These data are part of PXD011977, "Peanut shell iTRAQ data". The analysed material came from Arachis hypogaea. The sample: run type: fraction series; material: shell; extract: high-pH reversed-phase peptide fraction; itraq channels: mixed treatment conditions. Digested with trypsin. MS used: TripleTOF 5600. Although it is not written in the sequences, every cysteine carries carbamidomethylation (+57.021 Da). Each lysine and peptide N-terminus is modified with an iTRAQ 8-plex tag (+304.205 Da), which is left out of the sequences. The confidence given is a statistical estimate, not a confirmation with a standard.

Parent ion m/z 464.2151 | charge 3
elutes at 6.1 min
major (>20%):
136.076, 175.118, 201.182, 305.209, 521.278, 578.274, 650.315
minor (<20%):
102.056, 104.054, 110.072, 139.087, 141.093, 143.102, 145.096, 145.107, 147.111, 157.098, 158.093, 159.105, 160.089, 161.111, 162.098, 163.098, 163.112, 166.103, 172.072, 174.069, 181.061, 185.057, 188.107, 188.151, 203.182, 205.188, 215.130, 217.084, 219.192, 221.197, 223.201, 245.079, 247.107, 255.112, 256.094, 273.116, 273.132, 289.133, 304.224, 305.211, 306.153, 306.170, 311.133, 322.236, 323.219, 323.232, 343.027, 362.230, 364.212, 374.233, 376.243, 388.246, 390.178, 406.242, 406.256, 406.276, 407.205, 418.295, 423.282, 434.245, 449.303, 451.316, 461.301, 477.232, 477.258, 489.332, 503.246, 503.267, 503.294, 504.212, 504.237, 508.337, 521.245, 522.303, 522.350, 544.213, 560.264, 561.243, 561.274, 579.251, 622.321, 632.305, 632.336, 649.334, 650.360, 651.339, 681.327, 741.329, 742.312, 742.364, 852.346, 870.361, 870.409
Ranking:
* TDEYGNTMR (confidence 99%)
PTMs: only the fixed ones; Calculated mass: 1389.6501 Da; Error: -19.1 ppm; Cleavages seen: 8 of 8; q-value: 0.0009; Taxon: Arachis hypogaea; Stretches of unproven order: none
Labelled peaks: 175.118 = y1 | 306.153 = y2 | 407.205 = y3 | 521.245 = y4 | 578.274 = y5 | 741.329 = y6 | 870.361 = y7 | 406.256 = b1 | 521.278 = b2 | 650.315 = b3 | 870.409 = b5 | 158.093 = y1-NH3 | 289.133 = y2-NH3 | 390.178 = y3-NH3 | 504.212 = y4-NH3 | 560.264 = y5-H2O | 561.243 = y5-NH3 | 503.267 = b2-H2O | 632.305 = b3-H2O | 622.321 = a3 | 273.116 = int(GNT) | 102.056 = immonium E | 104.054 = immonium M | 136.076 = immonium Y | 305.211 = tag ion